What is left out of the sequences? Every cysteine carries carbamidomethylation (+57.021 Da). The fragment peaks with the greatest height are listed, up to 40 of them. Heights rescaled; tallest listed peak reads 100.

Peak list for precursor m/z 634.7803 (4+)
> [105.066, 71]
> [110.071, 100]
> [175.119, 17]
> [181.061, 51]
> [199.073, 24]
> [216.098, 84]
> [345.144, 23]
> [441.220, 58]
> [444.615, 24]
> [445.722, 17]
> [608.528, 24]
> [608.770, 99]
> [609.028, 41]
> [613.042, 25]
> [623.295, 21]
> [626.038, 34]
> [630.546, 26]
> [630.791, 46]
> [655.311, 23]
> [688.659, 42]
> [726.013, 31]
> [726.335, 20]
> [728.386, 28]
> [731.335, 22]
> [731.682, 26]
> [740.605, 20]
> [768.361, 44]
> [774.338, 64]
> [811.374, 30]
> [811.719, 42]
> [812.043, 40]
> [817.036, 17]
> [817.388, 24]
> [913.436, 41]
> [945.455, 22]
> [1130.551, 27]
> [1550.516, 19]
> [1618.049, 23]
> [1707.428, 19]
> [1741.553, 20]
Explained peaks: y1+ (175.119); y3+ (441.220); y20+++ (731.335); y21+++ (774.338); y22+++ (817.036); b2+ (216.098); b3+ (345.144); b2-NH3+ (199.073); imm. H (110.071)
Ranked matches: {"SQEQTHSQAGSQHGESESTVHER": 0.60}
Neutral mass: 2535.092 Da

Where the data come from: The sample was sourced from Homo sapiens. These are HCD spectra.